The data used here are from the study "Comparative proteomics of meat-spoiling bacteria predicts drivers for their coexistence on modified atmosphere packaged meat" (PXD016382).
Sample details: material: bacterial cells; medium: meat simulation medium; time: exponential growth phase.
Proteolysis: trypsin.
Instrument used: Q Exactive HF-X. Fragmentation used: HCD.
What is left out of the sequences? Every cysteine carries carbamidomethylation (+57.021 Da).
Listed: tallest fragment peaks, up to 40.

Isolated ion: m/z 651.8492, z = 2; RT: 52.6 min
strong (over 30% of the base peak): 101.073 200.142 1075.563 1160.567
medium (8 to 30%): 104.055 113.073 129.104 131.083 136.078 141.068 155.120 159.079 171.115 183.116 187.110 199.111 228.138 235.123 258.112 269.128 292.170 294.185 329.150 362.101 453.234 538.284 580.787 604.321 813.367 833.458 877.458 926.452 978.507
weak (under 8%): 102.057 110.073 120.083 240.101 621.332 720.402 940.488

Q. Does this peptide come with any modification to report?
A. Nope.

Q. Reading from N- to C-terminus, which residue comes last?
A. K, that is, lysine.

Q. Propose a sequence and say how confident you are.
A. NIPTSSVFYFK 99%

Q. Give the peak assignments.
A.
imm(F) 120.083
y1-H2O 129.104
imm(Y) 136.078
a2 200.142
b2 228.138
y2 294.185
y9²⁺ 538.284
y4 604.321
y7 877.458
y8 978.507
y9 1075.563
Probably co-isolated: GTQAEQIVDTYKIPHISTGDMFR (4+, m/z 652.59): b2 159.079, y3 453.234, y7 813.367, y8 926.452, y10 1160.567